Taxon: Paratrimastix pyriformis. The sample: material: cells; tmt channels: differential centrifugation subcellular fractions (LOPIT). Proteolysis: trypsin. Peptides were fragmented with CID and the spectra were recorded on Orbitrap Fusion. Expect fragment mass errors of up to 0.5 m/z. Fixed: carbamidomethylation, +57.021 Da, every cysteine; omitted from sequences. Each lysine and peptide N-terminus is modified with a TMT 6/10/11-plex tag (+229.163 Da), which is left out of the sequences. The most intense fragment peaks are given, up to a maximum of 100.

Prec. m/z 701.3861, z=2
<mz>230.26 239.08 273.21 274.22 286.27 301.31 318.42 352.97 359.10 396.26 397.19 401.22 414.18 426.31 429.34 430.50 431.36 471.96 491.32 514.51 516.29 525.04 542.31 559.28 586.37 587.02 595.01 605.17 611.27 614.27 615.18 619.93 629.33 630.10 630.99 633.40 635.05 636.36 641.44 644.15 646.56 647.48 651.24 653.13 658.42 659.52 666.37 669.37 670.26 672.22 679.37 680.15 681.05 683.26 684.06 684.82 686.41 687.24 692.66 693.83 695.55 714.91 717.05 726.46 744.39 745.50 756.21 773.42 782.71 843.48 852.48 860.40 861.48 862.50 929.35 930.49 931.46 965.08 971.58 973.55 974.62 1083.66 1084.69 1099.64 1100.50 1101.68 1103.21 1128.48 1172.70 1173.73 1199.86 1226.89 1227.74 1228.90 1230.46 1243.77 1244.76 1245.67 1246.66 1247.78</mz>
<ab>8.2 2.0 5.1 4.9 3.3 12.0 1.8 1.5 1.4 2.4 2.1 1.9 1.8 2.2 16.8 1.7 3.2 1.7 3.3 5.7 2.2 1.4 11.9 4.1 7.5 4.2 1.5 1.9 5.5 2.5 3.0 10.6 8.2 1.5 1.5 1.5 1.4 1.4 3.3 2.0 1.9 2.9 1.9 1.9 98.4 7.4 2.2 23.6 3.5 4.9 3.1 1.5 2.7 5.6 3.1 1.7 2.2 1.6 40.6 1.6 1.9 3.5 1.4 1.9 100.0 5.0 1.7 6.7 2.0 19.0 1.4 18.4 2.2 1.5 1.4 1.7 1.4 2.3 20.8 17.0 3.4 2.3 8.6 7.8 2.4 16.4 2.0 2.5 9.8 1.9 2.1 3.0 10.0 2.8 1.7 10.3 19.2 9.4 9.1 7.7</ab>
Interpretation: AQLSDVQQQR
Confidence: confident, 99%
Elemental formula: C55[13C]4H101N18[15N]O20
Calculated mass: 1400.7575 Da
Backbone bonds with an ion: 9 of 9
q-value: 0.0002
Precursor neutral mass: 1400.758 Da
Order not shown by the fragments: none
Explained peaks: 744.39 is b5; 658.42 is y5; 692.66 is precursor-H2O^2; 971.58 is b7; 843.48 is b6; 860.40 is y7; 973.55 is y8; 429.34 is b2; 1101.68 is y9; 301.31 is b1; 542.31 is b3 or y4-NH3; 1227.74 is b9; 629.33 is b4; 1099.64 is b8; 659.52 is y5 isotope; 773.42 is y6; 514.51 is a3; 273.21 is a1; 745.50 is b5 isotope; 559.28 is y4; 974.62 is y8 isotope; 641.44 is y5-NH3; 286.27 is y2-NH3; 431.36 is y3; 1228.90 is b9 isotope; 1100.50 is b8 isotope; 1083.66 is y9-H2O; 861.48 is y7 isotope; 430.50 is b2 isotope